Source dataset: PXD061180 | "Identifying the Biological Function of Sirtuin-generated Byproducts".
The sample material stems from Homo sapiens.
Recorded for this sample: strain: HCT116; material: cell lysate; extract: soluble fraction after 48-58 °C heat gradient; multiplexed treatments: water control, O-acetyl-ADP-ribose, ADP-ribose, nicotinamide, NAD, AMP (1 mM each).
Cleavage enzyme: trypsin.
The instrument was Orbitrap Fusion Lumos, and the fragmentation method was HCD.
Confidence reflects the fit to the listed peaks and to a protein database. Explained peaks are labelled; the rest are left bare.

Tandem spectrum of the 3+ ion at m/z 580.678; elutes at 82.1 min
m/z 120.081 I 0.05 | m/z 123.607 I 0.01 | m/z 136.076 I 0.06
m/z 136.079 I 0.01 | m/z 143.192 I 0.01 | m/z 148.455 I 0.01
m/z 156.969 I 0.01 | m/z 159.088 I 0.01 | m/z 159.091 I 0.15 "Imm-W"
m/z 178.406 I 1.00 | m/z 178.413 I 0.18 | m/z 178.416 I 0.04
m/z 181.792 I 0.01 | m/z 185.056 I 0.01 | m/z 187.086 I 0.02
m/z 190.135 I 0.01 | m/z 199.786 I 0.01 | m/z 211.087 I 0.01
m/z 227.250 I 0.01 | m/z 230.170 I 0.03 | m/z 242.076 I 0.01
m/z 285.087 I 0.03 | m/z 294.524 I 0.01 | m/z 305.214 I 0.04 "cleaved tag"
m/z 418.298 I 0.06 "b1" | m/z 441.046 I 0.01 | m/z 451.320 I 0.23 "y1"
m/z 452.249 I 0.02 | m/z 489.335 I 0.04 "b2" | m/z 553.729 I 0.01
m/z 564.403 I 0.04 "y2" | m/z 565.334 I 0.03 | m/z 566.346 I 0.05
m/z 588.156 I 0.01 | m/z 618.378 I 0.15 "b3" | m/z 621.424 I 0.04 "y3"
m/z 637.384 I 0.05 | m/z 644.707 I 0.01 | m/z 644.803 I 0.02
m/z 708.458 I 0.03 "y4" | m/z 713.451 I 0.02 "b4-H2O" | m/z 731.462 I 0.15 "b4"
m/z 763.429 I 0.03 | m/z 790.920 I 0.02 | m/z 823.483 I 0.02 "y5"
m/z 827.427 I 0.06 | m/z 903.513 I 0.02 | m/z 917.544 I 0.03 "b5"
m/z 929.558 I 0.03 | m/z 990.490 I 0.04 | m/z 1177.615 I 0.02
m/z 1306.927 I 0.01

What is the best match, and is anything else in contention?
(+304.21)-IAELWDSGIK(+304.21) 0.99

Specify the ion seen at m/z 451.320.
The signal at m/z 451.320 is annotated y1: the last residue (K), charge 1+.

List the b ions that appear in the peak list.
b1, b2, b3, b4 and b5.